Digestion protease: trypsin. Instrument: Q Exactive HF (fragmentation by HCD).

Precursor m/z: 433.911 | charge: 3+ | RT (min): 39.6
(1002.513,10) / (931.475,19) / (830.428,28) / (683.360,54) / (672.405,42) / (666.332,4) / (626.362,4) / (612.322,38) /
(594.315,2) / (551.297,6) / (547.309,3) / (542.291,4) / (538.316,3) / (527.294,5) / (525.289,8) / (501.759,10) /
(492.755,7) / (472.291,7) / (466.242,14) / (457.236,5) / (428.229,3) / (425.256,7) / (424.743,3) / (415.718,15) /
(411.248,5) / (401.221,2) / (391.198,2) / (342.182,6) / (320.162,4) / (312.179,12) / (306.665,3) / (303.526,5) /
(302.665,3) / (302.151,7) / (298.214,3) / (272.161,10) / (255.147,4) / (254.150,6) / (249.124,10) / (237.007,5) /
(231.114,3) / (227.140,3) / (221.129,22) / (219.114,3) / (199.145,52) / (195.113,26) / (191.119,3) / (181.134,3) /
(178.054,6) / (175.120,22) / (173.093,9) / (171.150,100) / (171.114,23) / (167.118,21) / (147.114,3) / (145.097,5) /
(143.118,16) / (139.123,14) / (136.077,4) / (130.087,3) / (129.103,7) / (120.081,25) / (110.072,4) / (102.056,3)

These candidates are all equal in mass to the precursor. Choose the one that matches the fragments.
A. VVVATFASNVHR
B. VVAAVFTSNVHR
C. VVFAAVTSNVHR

A. How many b and y ions does each candidate match? 17 for A, 8 for B and 8 for C.

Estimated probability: 0.99
Ion assignments: y1 175.120, y2 312.179, y3 411.248, y4 525.289, y5 612.322, y5²⁺ 306.665, y6 683.360, y6²⁺ 342.182, y7 830.428, y7²⁺ 415.718, y8 931.475, y8²⁺ 466.242, y9 1002.513, y9²⁺ 501.759, y10²⁺ 551.297, b2 199.145, b3 298.214, y5-H2O 594.315, y6-NH3 666.332, y8-H2O²⁺ 457.236, y9-H2O²⁺ 492.755, y10-H2O²⁺ 542.291, b2-H2O 181.134, a2 171.150, internal-VA-CO 143.118, internal-AT-CO 145.097, internal-VA 171.114, internal-AT 173.093, internal-FA-CO 191.119, internal-FA 219.114, internal-TF-CO 221.129, internal-TF-H2O 231.114, internal-TF 249.124, internal-VAT-H2O 254.150, internal-VAT 272.161, internal-ATF-H2O 302.151, internal-ATF 320.162, internal-ATFA 391.198, Imm-H 110.072, Imm-F 120.081